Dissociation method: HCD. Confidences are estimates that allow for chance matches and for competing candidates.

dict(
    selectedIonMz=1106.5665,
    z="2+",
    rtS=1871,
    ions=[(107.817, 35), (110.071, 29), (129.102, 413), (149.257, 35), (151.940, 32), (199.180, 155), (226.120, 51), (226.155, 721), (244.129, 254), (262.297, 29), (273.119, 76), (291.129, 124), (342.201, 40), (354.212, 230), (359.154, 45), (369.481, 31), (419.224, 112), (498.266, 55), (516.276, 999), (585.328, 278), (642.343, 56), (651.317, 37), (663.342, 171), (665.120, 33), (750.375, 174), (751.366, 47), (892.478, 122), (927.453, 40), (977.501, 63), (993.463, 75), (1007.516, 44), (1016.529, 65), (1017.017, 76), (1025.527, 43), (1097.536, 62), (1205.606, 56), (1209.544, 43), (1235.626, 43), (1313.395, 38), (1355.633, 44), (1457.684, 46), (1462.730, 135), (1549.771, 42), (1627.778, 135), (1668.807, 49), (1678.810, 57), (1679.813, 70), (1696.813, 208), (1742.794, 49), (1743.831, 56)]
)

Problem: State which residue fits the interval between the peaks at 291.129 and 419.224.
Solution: The spacing comes out at 128.095. That corresponds to lysine (K), residue mass 128.095.

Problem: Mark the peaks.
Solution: 110.071: imm H | 199.180: a2 | 226.155: int PK | 244.129: int DK | 273.119: y3-H2O | 291.129: y3 | 342.201: b3 | 354.212: int PKQ | 359.154: int DKN[Deamidated] | 419.224: y4 | 498.266: y5-H2O | 516.276: y5 | 585.328: b5 | 642.343: b6 | 663.342: y6 | 750.375: y7 | 892.478: b8 | 927.453: y17-NH3++ | 977.501: y9 | 993.463: y18++ | 1007.516: b9 | 1016.529: b18-H2O++ | 1017.017: b18-NH3++ | 1025.527: b18++ | 1097.536: precursor-H2O++ | 1205.606: y11 | 1235.626: b11 | 1457.684: y13 | 1462.730: b13 | 1549.771: b14 | 1627.778: y15 | 1678.810: b15-H2O | 1679.813: b15-NH3 | 1696.813: b15 | 1742.794: y16

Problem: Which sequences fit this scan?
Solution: IIDKN[Deamidated]GIHDLDNISFPKQGS
Confidence: very high, 99%

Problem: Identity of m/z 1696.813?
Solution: Ion b15 is the peak at m/z 1696.813: the first 15 residues (IIDKNGIHDLDNISF), charge 1+.